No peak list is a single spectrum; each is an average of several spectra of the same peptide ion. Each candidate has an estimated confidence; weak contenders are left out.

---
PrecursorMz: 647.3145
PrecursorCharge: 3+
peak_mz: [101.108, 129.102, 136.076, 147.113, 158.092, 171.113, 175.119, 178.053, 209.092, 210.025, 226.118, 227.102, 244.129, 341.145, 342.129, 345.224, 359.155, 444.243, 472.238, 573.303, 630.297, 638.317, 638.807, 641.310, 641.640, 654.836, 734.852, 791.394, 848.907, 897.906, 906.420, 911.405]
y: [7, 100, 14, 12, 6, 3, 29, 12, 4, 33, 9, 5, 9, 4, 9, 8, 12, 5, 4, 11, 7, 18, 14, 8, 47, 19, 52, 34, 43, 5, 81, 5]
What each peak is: {"y1 +R": 175.12, "y3 +AV": 345.22, "y10 2+": 573.30, "y11 2+ +Y": 654.84, "y12 2+ +C(cam)": 734.85, "y13 2+ +I": 791.39, "y14 2+ +D": 848.91, "y15 2+ +D": 906.42, "b2 +KD": 244.13, "b3 +D": 359.16, "b4 +I": 472.24, "y1-NH3": 158.09, "y15-NH3 2+": 897.91, "b2-H2O": 226.12, "b2-NH3": 227.10, "b3-H2O": 341.15, "b3-NH3": 342.13, "a1": 101.11, "a4": 444.24, "precursor-H2O 3+": 641.31, "precursor-NH3 3+": 641.64, "AV internal": 171.11, "imm(Y)": 136.08}
Plausible peptides:
1. KDDIC(cam)YATTNRQEAVR [very strong, 99%]
Modified residues: carbamidomethylation on C5
Elemental formula: C79H130N26O29S
Share of listed intensity explained: 67%
Protein: 4-hydroxy-3-methylbut-2-enyl diphosphate reductase (ispH, P62623)
Residues whose order the peaks leave open: A7-E13, A14-V15

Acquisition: Sample organism: Escherichia coli. Fragmentation | HCD.